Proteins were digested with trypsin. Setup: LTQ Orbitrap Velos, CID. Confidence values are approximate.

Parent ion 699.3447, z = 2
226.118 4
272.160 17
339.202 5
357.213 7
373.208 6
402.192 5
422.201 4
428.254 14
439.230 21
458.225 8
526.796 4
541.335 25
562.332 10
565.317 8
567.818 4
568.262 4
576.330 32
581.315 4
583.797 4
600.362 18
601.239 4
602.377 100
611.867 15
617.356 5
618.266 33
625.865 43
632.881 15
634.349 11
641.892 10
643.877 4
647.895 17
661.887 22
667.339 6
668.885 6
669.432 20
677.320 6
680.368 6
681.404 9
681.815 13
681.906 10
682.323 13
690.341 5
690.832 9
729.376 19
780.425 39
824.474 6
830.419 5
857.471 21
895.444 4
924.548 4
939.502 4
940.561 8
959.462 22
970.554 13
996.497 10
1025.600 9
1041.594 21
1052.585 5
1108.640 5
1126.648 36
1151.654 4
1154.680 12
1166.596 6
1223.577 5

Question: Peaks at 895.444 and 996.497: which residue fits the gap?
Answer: The step is 101.053; threonine (T) has residue mass 101.048 and matches it.

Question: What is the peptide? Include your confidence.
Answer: MNRTDIVEYTR (confidence 99%)

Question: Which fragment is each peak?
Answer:
mz,ion
439.230,y3
667.339,y5
780.425,y6
895.444,y7
996.497,y8
402.192,b3
618.266,b5
830.419,b7
959.462,b8
1223.577,b10
422.201,y3-NH3
601.239,b5-NH3
690.341,precursor-H2O^2+
690.832,precursor-NH3^2+

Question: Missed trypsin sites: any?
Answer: 1 found, after R3.

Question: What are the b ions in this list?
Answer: b3, b5, b7, b8 and b10.